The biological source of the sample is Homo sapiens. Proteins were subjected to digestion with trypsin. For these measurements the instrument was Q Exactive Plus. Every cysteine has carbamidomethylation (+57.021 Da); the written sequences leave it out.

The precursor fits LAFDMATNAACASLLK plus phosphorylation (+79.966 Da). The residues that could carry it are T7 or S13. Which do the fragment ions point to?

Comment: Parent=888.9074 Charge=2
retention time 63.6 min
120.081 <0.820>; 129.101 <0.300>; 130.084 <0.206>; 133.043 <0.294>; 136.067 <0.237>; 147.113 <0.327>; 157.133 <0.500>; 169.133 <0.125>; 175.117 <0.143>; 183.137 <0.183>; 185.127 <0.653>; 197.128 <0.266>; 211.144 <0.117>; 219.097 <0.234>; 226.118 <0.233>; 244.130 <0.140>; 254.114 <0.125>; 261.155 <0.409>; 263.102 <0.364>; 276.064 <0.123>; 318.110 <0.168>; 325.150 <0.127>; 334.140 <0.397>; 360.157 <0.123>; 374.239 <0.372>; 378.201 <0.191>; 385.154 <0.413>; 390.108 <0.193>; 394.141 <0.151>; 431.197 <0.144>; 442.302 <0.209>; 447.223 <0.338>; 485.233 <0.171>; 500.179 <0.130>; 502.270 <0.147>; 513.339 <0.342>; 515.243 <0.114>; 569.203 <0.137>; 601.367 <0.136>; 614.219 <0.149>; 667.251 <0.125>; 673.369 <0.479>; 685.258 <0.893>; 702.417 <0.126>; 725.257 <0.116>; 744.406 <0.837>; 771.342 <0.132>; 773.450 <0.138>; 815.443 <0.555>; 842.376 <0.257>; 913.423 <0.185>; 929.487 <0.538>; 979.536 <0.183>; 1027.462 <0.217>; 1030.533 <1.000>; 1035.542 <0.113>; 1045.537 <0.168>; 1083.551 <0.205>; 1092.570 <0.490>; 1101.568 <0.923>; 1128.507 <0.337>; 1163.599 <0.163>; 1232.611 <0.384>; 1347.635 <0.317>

y7 at 842.376, y8 at 913.423 and y9 at 1027.462: consistent with S13, not with T7. S13 is the site: LAFDMATNAACAS(ph)LLK.

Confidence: secure, 99%
Fragment assignments:
mz,ion
120.081,imm F
129.101,y1-H2O
133.043,imm C(cam)
147.113,y1
157.133,a2
185.127,b2
263.102,int FD
318.110,int DMA
334.140,int AFD
394.141,int FDM
442.302,y4-H3PO4
447.223,b4
513.339,y5-H3PO4
673.369,y6-H3PO4
744.406,y7-H3PO4
771.342,y6
815.443,y8-H3PO4
842.376,y7
913.423,y8
929.487,y9-H3PO4
1027.462,y9
1030.533,y10-H3PO4
1101.568,y11-H3PO4
1128.507,y10
1232.611,y12-H3PO4
1347.635,y13-H3PO4